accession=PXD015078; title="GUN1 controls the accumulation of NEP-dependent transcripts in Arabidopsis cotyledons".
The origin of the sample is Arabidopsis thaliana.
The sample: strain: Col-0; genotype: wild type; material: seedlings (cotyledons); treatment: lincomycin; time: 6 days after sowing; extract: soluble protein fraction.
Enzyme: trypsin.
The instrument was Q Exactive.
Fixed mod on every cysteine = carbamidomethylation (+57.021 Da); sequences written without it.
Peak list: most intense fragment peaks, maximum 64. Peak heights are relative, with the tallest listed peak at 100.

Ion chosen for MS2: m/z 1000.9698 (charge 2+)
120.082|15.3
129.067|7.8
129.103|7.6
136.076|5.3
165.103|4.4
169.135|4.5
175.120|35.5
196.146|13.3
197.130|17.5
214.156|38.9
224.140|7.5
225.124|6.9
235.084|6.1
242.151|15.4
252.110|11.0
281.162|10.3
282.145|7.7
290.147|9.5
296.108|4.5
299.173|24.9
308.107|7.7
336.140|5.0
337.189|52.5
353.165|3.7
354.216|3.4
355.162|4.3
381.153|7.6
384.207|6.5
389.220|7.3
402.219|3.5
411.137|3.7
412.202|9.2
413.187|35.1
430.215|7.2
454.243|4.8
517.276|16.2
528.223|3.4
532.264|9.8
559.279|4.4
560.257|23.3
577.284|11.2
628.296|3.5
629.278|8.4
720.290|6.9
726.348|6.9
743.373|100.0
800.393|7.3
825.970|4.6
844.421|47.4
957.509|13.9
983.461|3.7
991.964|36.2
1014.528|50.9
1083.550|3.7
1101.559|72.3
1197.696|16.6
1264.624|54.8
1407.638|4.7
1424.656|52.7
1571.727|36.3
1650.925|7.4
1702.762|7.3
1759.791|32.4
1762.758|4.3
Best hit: QIGMFCYSGLTPEQVDR (prob. 0.99)
Elemental formula: C86H133N23O28S2
Calculated mass: 1999.9132 Da
Precursor mass error: +5.9 ppm
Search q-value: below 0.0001
Neutral mass: 1999.925 Da
Residues whose order the peaks leave open: Q1-I2, P12-E13
Interpreted peaks: 120.082 -> imm F; 136.076 -> imm Y; 175.120 -> y(1); 214.156 -> a(2); 224.140 -> b(2)-H2O; 225.124 -> b(2)-NH3; 242.151 -> b(2); 281.162 -> b(3)-H2O; 282.145 -> b(3)-NH3; 290.147 -> y(2); 299.173 -> b(3); 308.107 -> internal-FC; 336.140 -> internal-GMF; 355.162 -> internal-PEQ; 389.220 -> y(3); 402.219 -> a(4); 411.137 -> internal-CYS; 412.202 -> b(4)-H2O; 413.187 -> b(4)-NH3; 430.215 -> b(4); 517.276 -> y(4); 559.279 -> b(5)-H2O; 560.257 -> b(5)-NH3; 577.284 -> b(5); 720.290 -> b(6)-NH3; 726.348 -> y(6)-NH3; 743.373 -> y(6); 844.421 -> y(7); 957.509 -> y(8); 991.964 -> precursor-H2O++; 1014.528 -> y(9); 1083.550 -> y(10)-H2O; 1101.559 -> y(10); 1264.624 -> y(11); 1407.638 -> y(12)-NH3; 1424.656 -> y(12); 1571.727 -> y(13); 1702.762 -> y(14); 1759.791 -> y(15)